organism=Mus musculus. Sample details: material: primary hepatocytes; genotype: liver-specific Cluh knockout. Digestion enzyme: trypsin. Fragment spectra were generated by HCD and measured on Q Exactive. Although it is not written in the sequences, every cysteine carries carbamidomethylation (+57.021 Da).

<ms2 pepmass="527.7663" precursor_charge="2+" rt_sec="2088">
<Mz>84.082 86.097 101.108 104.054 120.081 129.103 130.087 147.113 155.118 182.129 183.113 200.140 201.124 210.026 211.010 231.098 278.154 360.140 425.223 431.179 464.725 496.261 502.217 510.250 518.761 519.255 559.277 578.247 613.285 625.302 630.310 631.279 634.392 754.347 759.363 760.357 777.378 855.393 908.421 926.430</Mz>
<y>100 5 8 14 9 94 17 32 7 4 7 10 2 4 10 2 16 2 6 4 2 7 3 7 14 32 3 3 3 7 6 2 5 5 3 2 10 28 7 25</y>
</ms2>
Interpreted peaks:
- y1, 147.113
- y2, 278.154
- y3, 425.223
- y4, 496.261
- y5, 625.302
- y6, 754.347
- y7, 855.393
- y8, 926.430
- b2, 200.140
- b5, 559.277
- b6, 630.310
- b7, 777.378
- b8, 908.421
- y1-H2O, 129.103
- y1-NH3, 130.087
- b2-H2O, 182.129
- b2-NH3, 183.113
- b6-NH3, 613.285
- b7-H2O, 759.363
- b7-NH3, 760.357
- a1, 101.108
- precursor-H2O++, 518.761
- precursor-NH3++, 519.255
- internal-TQ[Deamidated], 231.098
- internal-TQ[Deamidated]E, 360.140
- internal-ATQ[Deamidated]E, 431.179
- Imm-K-NH3, 84.082
- Imm-M, 104.054
- Imm-F, 120.081
Assignment: KATQ[Deamidated]EAFMK
How sure: 99%
PTMs: deamidation on Q4 | Molecular formula: C46H75N11O15S | Calculated mass: 1053.5165 Da | Precursor mass error: +1.5 ppm | Matched intensity: 91% | Bond coverage: 8 of 8 | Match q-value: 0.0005 | Protein: Fructose-bisphosphate aldolase B (Aldob, Q91Y97) | Organism: Mus musculus | Observed mass: 1053.518 Da